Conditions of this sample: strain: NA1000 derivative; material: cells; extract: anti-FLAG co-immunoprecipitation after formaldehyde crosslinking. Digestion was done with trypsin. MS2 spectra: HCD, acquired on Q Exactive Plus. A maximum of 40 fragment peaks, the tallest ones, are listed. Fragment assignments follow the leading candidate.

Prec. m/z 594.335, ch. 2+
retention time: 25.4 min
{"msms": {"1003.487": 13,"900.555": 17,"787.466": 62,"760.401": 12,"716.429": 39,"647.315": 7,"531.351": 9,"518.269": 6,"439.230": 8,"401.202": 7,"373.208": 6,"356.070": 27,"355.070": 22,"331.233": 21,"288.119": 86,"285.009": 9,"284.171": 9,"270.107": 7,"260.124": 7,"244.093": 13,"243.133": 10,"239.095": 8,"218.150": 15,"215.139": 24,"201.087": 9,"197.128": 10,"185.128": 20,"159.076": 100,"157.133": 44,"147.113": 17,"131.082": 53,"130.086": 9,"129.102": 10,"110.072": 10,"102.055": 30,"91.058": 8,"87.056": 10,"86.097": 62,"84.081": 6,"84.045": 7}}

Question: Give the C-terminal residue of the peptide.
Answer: K, lysine.

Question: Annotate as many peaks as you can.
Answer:
147.113  y1 +K
218.150  y2 +A
331.233  y3 +L
531.351  y5 +TV
716.429  y7 +GQ
787.466  y8 +A
900.555  y9 +I
159.076  b2 +SA
288.119  b3 +E
401.202  b4 +I
129.102  y1-18
130.086  y1-17
270.107  b3-18
131.082  a2
260.124  a3
373.208  a4
157.133  IA-28 internal
185.128  IA internal
201.087  AE internal
215.139  EI-28 internal
243.133  EI internal
84.045  Imm-E-18
84.081  Imm-K-17
86.097  Imm-L/I
102.055  Imm-E

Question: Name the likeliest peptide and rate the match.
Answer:
1) SAEIAGQTVLAK, probability 0.99

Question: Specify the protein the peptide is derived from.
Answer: ATP-dependent zinc metalloprotease FtsH (ftsH, B8H444), residues 50 to 61.